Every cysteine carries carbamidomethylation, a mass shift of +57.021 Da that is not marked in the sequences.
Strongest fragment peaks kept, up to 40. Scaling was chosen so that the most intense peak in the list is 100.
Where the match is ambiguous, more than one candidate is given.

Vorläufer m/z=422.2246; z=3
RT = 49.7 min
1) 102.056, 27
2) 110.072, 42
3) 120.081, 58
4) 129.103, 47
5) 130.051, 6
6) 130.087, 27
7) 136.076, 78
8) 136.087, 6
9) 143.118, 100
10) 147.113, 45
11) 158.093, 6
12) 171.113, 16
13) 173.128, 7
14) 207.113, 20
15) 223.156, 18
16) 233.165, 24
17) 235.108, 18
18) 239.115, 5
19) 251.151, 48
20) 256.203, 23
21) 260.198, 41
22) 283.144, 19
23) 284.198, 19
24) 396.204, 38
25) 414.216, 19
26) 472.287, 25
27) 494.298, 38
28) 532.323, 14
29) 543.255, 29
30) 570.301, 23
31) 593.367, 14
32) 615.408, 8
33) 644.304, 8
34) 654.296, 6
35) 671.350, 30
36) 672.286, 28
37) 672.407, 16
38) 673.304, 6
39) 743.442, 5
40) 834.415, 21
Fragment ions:
102.056 E immonium
110.072 H immonium
129.103 y1-H2O
130.087 y1-NH3
136.076 Y immonium
143.118 int VA-CO
147.113 y1
171.113 int VA
207.113 int AY-CO
223.156 a2
235.108 int AY
251.151 b2
260.198 y2
396.204 b3-H2O
414.216 b3
494.298 y4
543.255 b4
593.367 y5
Best candidate: HLYEEVAYLK (99%)
PTMs: none
Formula: C60H89N13O17
Calculated monoisotopic mass: 1263.6499 Da
Error: +1.6 ppm
Explained intensity: 65%
Backbone bonds with an ion: 7 of 9
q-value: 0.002
Source protein: Zinc ribbon domain-containing protein (CD630_12470, Q18BA8)
Residues: 3-12
Organism: Clostridioides difficile
Observed mass: 1263.652 Da
Residues the ladder does not order: H1-L2, A7-Y8

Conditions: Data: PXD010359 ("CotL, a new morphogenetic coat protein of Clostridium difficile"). Species sampled: Clostridioides difficile 630. Recorded for this sample: strain: 630; material: spores; extract: total spore proteins, urea 8 M. The peptides come from proteins digested with trypsin. Precursors were fragmented using HCD; instrument: Q Exactive HF.